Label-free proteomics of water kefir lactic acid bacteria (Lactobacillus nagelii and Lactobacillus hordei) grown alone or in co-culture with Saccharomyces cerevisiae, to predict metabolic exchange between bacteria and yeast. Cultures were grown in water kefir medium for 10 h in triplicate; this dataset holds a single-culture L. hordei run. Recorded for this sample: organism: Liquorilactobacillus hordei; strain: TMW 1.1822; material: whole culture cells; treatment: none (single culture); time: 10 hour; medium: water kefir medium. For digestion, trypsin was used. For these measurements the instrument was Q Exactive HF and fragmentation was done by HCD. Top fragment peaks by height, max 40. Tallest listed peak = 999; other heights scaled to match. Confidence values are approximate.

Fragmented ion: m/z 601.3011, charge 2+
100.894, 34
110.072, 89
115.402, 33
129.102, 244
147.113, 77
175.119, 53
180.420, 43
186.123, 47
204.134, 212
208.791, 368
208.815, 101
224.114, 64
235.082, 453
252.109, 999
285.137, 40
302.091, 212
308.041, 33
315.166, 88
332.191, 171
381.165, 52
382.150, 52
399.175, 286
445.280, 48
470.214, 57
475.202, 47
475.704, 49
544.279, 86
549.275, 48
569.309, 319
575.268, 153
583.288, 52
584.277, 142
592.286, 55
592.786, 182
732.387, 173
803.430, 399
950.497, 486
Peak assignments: 110.072 [imm. H], 129.102 [y1-H2O], 147.113 [y1], 186.123 [y2-H2O], 204.134 [y2], 224.114 [a2], 235.082 [b2-NH3], 252.109 [b2], 315.166 [y3-NH3], 332.191 [y3], 381.165 [b3-H2O], 382.150 [b3-NH3], 399.175 [b3], 445.280 [y4], 470.214 [b4], 544.279 [y10++], 592.286 [precursor-H2O++], 592.786 [precursor-NH3++], 732.387 [y7], 803.430 [y8], 950.497 [y9]
Peptide call: NHFAGTELQGK
Assignment confidence: very strong
Chemical formula: C52H80N16O17 | Calculated monoisotopic mass: 1200.5887 Da | Matched intensity: 71% | Backbone bonds with an ion: 8 of 10 | Protein match: D-3-phosphoglycerate dehydrogenase (BSQ49_11115, A0A3Q8CDC4) | Precursor neutral mass: 1200.588 Da